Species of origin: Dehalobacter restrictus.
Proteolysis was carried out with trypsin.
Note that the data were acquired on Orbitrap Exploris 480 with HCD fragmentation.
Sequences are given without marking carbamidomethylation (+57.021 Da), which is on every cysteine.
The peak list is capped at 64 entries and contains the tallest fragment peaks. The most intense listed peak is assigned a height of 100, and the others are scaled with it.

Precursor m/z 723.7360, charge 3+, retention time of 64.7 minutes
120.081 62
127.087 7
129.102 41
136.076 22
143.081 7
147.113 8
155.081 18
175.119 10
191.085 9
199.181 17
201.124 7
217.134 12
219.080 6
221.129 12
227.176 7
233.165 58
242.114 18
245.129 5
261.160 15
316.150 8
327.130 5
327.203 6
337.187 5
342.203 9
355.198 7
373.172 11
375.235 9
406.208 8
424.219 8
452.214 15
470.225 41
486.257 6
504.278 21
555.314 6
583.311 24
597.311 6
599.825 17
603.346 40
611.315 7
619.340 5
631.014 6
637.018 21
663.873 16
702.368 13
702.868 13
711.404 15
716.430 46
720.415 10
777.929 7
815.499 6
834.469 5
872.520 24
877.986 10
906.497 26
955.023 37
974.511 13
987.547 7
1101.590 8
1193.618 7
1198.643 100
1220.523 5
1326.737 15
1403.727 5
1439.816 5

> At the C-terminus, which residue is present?
It is arginine (R).

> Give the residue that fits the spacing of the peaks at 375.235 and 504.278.
Observed 129.043, residue mass 129.043, matched to glutamate (E).

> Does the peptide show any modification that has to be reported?
No modifications to list.

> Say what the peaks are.
y1 = 175.119; y3 = 375.235; y4 = 504.278; y5 = 603.346; y6 = 716.430; y7 = 815.499; y8 = 872.520; y9 = 987.547; y10 = 1101.590; y11 = 1198.643; y11^2 = 599.825; y12 = 1326.737; y12^2 = 663.873; y13 = 1439.816; y13^2 = 720.415; y14^2 = 777.929; y15^2 = 834.469; y16^2 = 877.986; y17^2 = 906.497; y18^2 = 955.023; y18^3 = 637.018; b2 = 261.160; y13-H2O^2 = 711.404; b11-NH3^2 = 583.311; a2 = 233.165; internal PG-CO = 127.087; internal PG = 155.081; internal SL = 201.124; internal PGS = 242.114; internal SLD = 316.150; internal PND = 327.130; internal LDI = 342.203; internal LPGS = 355.198; internal GSLD = 373.172; internal PGSLD = 470.225; Imm-F = 120.081

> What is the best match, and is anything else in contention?
FLPGSLDIKPNDGVIVETVR (99%)